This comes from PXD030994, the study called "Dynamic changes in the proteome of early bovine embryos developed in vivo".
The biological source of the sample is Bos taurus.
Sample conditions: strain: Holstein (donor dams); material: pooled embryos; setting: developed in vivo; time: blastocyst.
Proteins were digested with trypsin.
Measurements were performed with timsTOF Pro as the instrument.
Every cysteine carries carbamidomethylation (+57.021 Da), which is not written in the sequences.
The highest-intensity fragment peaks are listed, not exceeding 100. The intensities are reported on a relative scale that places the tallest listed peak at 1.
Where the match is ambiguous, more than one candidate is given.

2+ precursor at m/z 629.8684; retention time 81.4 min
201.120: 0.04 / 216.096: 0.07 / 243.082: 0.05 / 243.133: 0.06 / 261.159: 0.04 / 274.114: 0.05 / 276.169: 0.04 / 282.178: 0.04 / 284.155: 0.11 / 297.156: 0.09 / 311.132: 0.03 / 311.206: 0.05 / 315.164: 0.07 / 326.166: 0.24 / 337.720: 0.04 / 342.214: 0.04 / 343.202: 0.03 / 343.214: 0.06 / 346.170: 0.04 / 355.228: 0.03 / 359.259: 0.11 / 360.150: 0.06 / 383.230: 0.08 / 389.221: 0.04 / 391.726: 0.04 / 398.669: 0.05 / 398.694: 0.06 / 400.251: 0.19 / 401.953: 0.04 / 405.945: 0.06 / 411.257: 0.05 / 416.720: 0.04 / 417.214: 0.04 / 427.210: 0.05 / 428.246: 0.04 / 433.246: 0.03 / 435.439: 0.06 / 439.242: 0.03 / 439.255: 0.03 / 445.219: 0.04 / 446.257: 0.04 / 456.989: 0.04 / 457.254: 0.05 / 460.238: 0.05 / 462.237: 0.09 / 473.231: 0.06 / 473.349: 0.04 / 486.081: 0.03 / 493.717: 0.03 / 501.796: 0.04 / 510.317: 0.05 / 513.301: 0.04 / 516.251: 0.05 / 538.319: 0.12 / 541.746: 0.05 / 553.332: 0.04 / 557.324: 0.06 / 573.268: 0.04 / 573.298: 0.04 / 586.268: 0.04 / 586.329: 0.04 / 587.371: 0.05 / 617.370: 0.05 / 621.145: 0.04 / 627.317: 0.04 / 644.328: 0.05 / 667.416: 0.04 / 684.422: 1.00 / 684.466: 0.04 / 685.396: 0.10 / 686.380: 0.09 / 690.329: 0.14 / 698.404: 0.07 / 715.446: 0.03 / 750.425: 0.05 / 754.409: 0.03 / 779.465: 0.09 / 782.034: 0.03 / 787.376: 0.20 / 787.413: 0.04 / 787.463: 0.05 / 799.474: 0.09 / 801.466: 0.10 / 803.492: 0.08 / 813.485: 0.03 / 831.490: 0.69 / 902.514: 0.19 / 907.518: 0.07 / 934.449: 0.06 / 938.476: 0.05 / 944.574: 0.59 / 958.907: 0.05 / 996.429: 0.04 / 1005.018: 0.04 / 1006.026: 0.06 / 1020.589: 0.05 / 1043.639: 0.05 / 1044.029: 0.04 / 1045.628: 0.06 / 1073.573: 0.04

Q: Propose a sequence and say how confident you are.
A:
  AGSVLFPDLLVK (confident, 99%)

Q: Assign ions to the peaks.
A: 216.10: b3+, 297.16: b4-H2O+, 315.16: b4+, 326.17: int. PDL, 359.26: y3+, 360.15: int. FPD, 400.25: a5+, 428.25: b5+, 439.26: int. PDLL, 538.32: int. PDLLV, 557.32: y10-NH3++, 587.37: y5+, 684.42: y6+, 813.49: y7-H2O+, 831.49: y7+, 944.57: y8+, 1043.64: y9+
Likely also present: GSTLTEILEGLK (2+), giving 446.26: y4+, 460.24: b5+, 801.47: y7+, 902.51: y8+